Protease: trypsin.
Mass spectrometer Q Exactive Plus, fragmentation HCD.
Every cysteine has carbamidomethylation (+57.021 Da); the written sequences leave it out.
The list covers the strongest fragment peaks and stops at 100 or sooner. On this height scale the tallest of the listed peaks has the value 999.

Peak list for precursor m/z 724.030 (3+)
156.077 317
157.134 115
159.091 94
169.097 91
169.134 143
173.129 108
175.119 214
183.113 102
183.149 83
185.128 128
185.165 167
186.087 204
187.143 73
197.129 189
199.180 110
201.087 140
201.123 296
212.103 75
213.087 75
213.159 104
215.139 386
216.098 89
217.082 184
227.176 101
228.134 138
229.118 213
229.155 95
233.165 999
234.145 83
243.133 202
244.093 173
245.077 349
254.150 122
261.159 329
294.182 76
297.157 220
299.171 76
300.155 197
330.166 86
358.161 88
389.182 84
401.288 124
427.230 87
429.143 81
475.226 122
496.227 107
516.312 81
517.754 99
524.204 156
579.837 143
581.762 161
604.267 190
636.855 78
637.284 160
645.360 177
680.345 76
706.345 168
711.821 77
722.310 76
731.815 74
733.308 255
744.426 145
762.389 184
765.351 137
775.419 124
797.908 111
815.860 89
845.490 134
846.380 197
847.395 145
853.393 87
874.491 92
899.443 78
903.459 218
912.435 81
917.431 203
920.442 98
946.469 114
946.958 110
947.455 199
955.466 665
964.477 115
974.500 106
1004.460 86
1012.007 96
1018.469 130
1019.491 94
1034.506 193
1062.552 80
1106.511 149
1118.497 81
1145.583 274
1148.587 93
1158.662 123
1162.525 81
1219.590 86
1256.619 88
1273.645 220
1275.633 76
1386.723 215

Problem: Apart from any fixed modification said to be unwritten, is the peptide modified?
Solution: No modification to report.

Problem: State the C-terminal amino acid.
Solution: Residue: arginine (R).

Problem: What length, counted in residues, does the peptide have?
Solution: 19 residues long.

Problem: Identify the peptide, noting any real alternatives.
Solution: FLAEDAHLQGNETVEDILR
Certainty: 0.99

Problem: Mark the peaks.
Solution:
233.17 → a2
955.47 → y17++
261.16 → b2
1145.58 → y10
1273.65 → y11
1386.72 → y12
175.12 → y1
947.46 → y17-NH3++ M+1
762.39 → y13++
645.36 → y5
744.43 → y6
401.29 → y3
946.47 → y17-H2O++
797.91 → y14++
946.96 → y17-NH3++
974.50 → y8
1012.01 → y18++
1256.62 → y11-NH3
358.16 → int EDI
330.17 → int ETV
516.31 → y4
299.17 → int LQG